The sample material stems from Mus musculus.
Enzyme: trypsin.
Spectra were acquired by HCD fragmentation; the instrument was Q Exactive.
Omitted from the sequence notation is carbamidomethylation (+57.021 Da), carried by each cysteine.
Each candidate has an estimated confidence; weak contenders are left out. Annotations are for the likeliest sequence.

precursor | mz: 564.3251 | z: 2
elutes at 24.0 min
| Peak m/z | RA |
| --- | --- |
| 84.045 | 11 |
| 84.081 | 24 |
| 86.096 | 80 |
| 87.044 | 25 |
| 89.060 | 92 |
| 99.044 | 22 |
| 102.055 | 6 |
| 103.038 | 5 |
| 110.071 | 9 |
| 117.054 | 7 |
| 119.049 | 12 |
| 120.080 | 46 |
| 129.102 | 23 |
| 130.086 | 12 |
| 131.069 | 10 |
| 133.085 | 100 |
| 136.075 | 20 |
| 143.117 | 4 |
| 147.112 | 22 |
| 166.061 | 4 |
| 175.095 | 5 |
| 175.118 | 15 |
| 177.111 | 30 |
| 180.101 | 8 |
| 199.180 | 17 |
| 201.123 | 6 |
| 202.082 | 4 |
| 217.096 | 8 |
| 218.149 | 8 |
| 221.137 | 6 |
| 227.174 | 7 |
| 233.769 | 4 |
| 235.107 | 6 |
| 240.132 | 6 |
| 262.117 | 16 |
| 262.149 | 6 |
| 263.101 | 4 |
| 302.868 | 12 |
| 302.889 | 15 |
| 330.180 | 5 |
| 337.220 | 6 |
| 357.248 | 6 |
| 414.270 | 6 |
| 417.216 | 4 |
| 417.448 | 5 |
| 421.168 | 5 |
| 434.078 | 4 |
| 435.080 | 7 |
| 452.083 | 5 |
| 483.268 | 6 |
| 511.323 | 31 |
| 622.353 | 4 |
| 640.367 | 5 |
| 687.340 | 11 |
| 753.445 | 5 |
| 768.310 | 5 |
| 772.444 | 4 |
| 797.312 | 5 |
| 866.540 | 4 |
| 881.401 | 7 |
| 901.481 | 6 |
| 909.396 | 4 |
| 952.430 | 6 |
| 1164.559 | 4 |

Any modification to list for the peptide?
Yes. Modification list: deamidation on Q5.

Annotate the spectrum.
{"147.112": "y1 +K", "357.248": "y3 +PI", "414.270": "y4 +G", "511.323": "y5 +P", "640.367": "y6 +Q(+0.98)", "753.445": "y7 +I", "866.540": "y8 +I", "262.117": "b2 +FN", "129.102": "y1-H2O", "130.086": "y1-NH3", "84.081": "imm(K-NH3)", "86.096": "imm(L/I)", "120.080": "imm(F)"}

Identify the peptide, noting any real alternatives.
FNIIQ(+0.98)PGPIK (confident)

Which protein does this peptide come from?
2,4-dienoyl-CoA reductase [(3E)-enoyl-CoA-producing], mitochondrial (Decr1, Q9CQ62), residues 235 to 244.

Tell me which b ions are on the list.
b2.

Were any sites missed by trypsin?
None were missed.

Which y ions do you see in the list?
y1, y3, y4, y5, y6, y7 and y8.